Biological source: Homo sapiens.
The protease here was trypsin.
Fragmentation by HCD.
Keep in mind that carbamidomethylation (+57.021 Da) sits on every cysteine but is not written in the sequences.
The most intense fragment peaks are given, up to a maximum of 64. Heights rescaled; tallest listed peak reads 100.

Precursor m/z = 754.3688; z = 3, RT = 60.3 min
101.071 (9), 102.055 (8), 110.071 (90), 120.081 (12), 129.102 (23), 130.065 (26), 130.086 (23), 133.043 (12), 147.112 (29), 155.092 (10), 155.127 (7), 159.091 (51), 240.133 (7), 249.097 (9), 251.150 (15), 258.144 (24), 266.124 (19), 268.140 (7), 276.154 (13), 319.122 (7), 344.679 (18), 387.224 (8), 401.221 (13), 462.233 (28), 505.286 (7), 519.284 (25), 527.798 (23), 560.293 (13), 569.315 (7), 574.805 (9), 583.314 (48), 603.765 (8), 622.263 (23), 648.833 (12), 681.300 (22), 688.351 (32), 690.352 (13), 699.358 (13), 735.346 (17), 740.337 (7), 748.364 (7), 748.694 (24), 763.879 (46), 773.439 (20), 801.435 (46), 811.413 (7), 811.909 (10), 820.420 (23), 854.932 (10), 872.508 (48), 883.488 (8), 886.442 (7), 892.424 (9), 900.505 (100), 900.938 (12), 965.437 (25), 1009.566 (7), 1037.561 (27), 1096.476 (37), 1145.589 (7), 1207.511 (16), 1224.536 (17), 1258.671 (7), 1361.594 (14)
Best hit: QRFQQLVHQMTELCWEK, probability 0.99
Modified residues: only the fixed ones; Mass error: -1.6 ppm; Stretches of unproven order: Q1-Q4
Labelled peaks:
| m/z | ion |
|---|---|
| 101.071 | a1 |
| 102.055 | imm(E) |
| 110.071 | imm(H) |
| 120.081 | imm(F) |
| 129.102 | y1-H2O |
| 130.086 | y1-NH3 |
| 133.043 | imm(C(cam)) |
| 147.112 | y1 |
| 159.091 | imm(W) |
| 258.144 | y2-H2O |
| 266.124 | internal-HQ |
| 268.140 | b2-NH3 |
| 276.154 | y2 |
| 344.679 | b5²⁺ |
| 401.221 | b6²⁺ |
| 462.233 | y3 |
| 519.284 | b8²⁺ |
| 560.293 | b4 |
| 574.805 | b9-NH3²⁺ |
| 583.314 | b9²⁺ |
| 603.765 | y9-H2O²⁺ |
| 622.263 | y4 |
| 648.833 | b10²⁺ |
| 681.300 | y10²⁺ |
| 688.351 | b5 |
| 690.352 | b11-H2O²⁺ |
| 699.358 | b11²⁺ |
| 735.346 | y5 |
| 748.364 | p-H2O³⁺ |
| 748.694 | p-NH3³⁺ |
| 763.879 | b12²⁺ |
| 773.439 | a6 |
| 801.435 | b6 |
| 811.413 | b13-H2O²⁺ |
| 811.909 | b13-NH3²⁺ |
| 820.420 | b13²⁺ |
| 872.508 | a7 |
| 900.505 | b7 |
| 965.437 | y7 |
| 1009.566 | a8 |
| 1037.561 | b8 |
| 1096.476 | y8 |
| 1207.511 | y9-NH3 |
| 1224.536 | y9 |
| 1361.594 | y10 |